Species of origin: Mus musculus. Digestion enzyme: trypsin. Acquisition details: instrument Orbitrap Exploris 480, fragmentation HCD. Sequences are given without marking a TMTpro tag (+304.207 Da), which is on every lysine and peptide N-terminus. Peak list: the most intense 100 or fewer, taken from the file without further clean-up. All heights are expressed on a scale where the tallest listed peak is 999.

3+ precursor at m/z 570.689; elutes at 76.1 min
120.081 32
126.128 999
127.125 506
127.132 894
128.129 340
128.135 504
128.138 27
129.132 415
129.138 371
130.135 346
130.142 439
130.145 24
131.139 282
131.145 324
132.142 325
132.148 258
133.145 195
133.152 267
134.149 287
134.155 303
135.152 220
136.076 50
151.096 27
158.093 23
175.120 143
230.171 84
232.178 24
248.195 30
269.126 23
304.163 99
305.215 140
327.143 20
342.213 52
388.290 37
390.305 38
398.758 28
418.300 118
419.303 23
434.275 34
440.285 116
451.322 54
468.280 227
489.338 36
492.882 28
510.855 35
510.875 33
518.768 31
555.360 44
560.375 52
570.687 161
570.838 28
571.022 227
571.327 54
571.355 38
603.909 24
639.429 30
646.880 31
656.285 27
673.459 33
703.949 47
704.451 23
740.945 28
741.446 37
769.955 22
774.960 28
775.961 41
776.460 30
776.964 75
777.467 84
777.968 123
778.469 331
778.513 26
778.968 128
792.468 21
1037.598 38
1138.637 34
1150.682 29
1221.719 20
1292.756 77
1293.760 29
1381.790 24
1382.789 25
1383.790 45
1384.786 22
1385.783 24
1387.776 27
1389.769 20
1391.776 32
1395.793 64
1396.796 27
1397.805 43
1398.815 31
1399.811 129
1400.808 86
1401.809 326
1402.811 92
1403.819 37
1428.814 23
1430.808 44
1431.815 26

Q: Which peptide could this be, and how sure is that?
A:
1. IAALTKAEER (secure, 99%)

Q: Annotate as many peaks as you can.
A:
  126.128 reporter ion
  127.125 reporter ion
  127.132 reporter ion
  128.129 reporter ion
  128.135 reporter ion
  128.138 reporter ion
  129.132 reporter ion
  129.138 reporter ion
  130.135 reporter ion
  130.142 reporter ion
  130.145 reporter ion
  131.139 reporter ion
  131.145 reporter ion
  132.142 reporter ion
  132.148 reporter ion
  133.145 reporter ion
  133.152 reporter ion
  134.149 reporter ion
  134.155 reporter ion
  135.152 reporter ion
  158.093 y1-NH3
  175.120 y1
  304.163 y2
  305.215 intact tag
  390.305 a1
  418.300 b1
  419.303 b1 13C
  489.338 b2
  560.375 b3
  570.687 precursor^3+
  571.022 precursor^3+ 13C
  571.355 precursor^3+ 13C2
  603.909 b6^2+
  639.429 b7^2+
  646.880 y9^2+
  673.459 b4
  703.949 b8^2+
  704.451 b8^2+ 13C
  1037.598 y6
  1150.682 y7
  1221.719 y8
  1292.756 y9
  1293.760 y9 13C

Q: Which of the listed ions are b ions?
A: b1, b2, b3, b4, b6, b7 and b8.

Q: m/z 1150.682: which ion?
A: m/z 1150.682 is identified as y7, representing the last 7 residues (LTKAEER), charge 1+.

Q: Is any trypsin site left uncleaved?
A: After K6; 1 in total.